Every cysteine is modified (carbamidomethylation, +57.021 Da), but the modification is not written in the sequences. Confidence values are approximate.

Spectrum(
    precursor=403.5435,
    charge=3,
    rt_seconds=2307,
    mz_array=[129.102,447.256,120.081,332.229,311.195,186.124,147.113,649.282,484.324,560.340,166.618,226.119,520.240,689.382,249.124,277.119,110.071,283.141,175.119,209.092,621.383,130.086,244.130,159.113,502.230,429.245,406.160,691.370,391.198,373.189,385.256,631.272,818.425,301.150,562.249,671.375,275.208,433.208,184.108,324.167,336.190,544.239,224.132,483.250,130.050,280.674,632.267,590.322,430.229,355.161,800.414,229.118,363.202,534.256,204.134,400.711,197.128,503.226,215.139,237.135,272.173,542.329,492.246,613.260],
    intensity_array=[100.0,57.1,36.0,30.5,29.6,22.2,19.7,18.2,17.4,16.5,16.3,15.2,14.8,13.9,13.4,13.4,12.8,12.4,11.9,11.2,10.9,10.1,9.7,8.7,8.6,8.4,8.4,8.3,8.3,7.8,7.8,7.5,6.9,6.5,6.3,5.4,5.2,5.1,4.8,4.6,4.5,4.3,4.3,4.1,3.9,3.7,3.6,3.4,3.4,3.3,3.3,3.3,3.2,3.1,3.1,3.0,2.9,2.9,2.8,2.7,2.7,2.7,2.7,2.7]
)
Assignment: DKFEELDGKK
Conf.: 99%
Modified residues: none | Molecular formula: C53H85N13O19 | Theoretical neutral mass: 1207.6085 Da | Precursor mass error: +0.2 ppm | Observed mass: 1207.609 Da
Peak assignments:
- 147.113: y1
- 275.208: y2
- 332.229: y3
- 166.618: y3^2
- 447.256: y4
- 224.132: y4^2
- 560.340: y5
- 280.674: y5^2
- 689.382: y6
- 818.425: y7
- 483.250: y8^2
- 244.130: b2
- 391.198: b3
- 520.240: b4
- 649.282: b5
- 129.102: y1-18
- 130.086: y1-17
- 429.245: y4-18
- 430.229: y4-17
- 542.329: y5-18
- 671.375: y6-18
- 336.190: y6-18^2
- 800.414: y7-18
- 400.711: y7-18^2
- 226.119: b2-18
- 373.189: b3-18
- 502.230: b4-18
- 631.272: b5-18
- 363.202: a3
- 492.246: a4
- 186.124: int. GK
- 229.118: int. LD
- 249.124: int. FE-28
- 277.119: int. FE
- 301.150: int. DGK
- 406.160: int. FEE
- 534.256: int. KFEE
- 120.081: imm(F)

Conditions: The protease used was trypsin. MS/MS on Orbitrap Exploris 480, fragmentation by HCD.